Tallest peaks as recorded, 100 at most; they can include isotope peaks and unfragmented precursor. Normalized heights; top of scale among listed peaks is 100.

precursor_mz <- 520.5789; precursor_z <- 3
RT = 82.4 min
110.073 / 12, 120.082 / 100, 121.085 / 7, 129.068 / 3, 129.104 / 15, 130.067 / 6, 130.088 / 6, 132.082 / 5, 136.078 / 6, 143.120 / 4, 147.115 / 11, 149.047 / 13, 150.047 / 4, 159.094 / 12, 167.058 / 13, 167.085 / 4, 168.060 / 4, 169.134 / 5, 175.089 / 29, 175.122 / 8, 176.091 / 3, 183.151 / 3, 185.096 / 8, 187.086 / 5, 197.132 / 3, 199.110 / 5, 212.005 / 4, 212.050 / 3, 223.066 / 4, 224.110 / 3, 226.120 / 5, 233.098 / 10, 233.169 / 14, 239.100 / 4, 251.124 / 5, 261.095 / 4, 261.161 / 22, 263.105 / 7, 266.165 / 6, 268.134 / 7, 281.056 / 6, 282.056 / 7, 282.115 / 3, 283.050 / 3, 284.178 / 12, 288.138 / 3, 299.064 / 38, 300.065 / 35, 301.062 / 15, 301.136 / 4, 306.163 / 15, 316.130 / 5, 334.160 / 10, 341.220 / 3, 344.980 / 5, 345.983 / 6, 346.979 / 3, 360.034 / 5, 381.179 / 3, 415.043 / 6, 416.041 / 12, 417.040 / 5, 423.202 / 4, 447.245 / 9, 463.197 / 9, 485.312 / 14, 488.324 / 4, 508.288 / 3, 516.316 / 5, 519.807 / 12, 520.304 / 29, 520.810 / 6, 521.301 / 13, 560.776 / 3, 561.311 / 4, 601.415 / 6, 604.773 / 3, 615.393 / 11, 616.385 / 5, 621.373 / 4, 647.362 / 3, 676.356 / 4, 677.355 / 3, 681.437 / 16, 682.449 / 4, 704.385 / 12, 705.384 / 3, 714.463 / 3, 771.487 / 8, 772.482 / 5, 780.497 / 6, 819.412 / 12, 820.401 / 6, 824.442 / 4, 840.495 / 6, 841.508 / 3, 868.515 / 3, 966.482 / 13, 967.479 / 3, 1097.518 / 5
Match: FWEMFDGSLYHK
Confidence in the match: 99%
Explained intensity: 33%
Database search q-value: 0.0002
Neutral mass: 1558.715 Da
Specificity: one end was not made by the enzyme
Peaks accounted for: 110.073 Imm-H, 120.082 Imm-F, 121.085 Imm-F isotope, 129.104 y1-H2O, 130.088 y1-NH3, 136.078 Imm-Y, 147.115 y1, 159.094 Imm-W, 266.165 y2-H2O, 284.178 y2, 306.163 a2, 334.160 b2, 447.245 y3, 463.197 b3, 604.773 y10-H2O++, 647.362 y5, 704.385 y6, 705.384 y6 isotope, 819.412 y7, 966.482 y8, 967.479 y8 isotope, 1097.518 y9

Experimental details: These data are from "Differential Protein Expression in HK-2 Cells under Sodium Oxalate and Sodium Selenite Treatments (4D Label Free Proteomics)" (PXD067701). The sample was taken from Homo sapiens. Digestion was done with trypsin. Instrument = Q Exactive; fragmentation = HCD.